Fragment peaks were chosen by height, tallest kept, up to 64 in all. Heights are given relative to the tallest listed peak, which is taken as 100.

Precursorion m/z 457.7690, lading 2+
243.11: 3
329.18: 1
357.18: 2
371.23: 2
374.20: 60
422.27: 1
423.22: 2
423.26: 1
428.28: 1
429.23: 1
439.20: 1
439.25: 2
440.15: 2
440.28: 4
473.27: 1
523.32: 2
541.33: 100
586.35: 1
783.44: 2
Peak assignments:
  374.20 y3
  473.27 y4
  586.35 y5
  329.18 b3
  541.33 b5
  243.11 y2-H2O
  357.18 y3-NH3
  523.32 b5-H2O
Candidate peptides:
1) QSLIVLQN, low
2) SQILVNQI, very low
3) NLTIVGANL, very low
More than one peptide fits the precursor and some of the fragments.

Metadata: Source species: Homo sapiens. Sample conditions: material: brain tumor tissue; clinical group: medulloblastoma; extract: HLA class I immunoprecipitation (W6/32). Note that the peptides were measured with no protease digestion. Note that the data were acquired on Orbitrap Fusion Lumos with CID fragmentation.